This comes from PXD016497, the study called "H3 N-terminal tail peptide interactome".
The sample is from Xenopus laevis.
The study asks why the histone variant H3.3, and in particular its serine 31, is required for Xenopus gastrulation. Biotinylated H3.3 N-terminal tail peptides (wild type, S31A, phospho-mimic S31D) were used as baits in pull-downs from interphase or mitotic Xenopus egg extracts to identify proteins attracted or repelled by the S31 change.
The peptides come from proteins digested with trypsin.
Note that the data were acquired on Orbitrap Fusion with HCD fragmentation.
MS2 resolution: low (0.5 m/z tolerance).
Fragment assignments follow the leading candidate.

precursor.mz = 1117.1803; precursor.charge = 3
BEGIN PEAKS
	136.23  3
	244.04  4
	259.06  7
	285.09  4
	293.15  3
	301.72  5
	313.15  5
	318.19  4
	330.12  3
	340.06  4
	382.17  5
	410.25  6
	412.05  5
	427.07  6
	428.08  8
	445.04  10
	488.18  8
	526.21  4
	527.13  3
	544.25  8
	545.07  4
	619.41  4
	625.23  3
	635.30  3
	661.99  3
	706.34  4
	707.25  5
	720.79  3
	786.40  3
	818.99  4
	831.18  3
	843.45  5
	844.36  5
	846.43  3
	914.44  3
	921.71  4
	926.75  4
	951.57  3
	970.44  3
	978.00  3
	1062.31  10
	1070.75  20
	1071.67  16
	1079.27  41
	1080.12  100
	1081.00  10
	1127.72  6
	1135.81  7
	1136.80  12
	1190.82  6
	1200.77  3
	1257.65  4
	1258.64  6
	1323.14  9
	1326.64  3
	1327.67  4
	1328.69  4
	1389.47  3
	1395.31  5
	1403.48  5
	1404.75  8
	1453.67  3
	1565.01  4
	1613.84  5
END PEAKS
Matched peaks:
- 318.19: y3 +GNK
- 488.18: y5 +GL
- 619.41: y6 +M
- 706.34: y7 +S
- 843.45: y8 +H
- 914.44: y9 +A
- 1326.64: y12 +HFQ
- 1079.27: y20^2
- 1135.81: y21^2 +I
- 1257.65: y23^2 +N(deam)E
- 259.06: b3 +SGN
- 330.12: b4 +A
- 445.04: b5 +D
- 544.25: b6 +V
- 707.25: b7 +Y
- 1080.12: b10 +EN(deam)E
- 1404.75: b14
- 244.04: y2-NH3
- 313.15: b4-NH3
- 427.07: b5-H2O
- 428.08: b5-NH3
- 526.21: b6-H2O
- 1062.31: b10-H2O
- 136.23: imm. Y
- 545.07: b6 13C
Best match: SGNADVYEN(deam)EIPGGQYTNLHFQAHSMGLGNK
Estimated confidence: 90%
Alternative assignments: n/a
Elemental formula: C144H213N41O50S; Calculated mass: 3348.5106 Da; Precursor error: +2.5 ppm; Intensity explained: 57%; Bonds covered: 16 of 30; Precursor neutral mass: 3348.519 Da; Order not shown by the fragments: S1-N3, N9-E10, P12-G14, Q15-L19, H20-Q22, G27-L28, G29-K31